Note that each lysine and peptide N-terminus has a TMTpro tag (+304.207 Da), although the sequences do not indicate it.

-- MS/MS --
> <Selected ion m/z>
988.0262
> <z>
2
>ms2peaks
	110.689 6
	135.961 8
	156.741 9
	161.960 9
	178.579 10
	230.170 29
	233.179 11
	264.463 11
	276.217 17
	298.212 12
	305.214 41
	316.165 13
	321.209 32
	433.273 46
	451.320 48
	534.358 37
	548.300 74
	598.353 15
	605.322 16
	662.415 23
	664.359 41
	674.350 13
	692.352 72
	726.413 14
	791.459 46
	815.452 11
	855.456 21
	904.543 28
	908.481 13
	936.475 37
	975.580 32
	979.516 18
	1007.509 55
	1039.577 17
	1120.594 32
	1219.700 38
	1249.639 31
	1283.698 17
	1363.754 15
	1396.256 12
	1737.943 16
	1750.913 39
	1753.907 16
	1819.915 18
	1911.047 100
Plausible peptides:
1. QDGSPFAIEQM(+15.99)K (confidence 0.99)
Modifications: oxidation on M11 | Mass error: +0.0 ppm | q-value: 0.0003 | Protein's organism: Mus musculus | Order not shown by the fragments: P5-F6
Explained peaks: 305.214 = whole tag, 316.165 = internal-PFA, 433.273 = b1, 451.320 = y1, 534.358 = y2-CH4SO, 548.300 = b2, 598.353 = y2, 605.322 = b3, 662.415 = y3-CH4SO, 664.359 = a4, 692.352 = b4, 726.413 = y3, 791.459 = y4-CH4SO, 855.456 = y4, 904.543 = y5-CH4SO, 908.481 = a6, 936.475 = b6, 975.580 = y6-CH4SO, 979.516 = p-NH3²⁺, 1007.509 = b7, 1039.577 = y6, 1120.594 = b8, 1219.700 = y8-CH4SO, 1249.639 = b9, 1283.698 = y8, 1363.754 = y10-CH4SO

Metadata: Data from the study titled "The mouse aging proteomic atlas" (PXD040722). Sample: Mus musculus. Digestion: trypsin. Spectra were acquired on Orbitrap Fusion Lumos.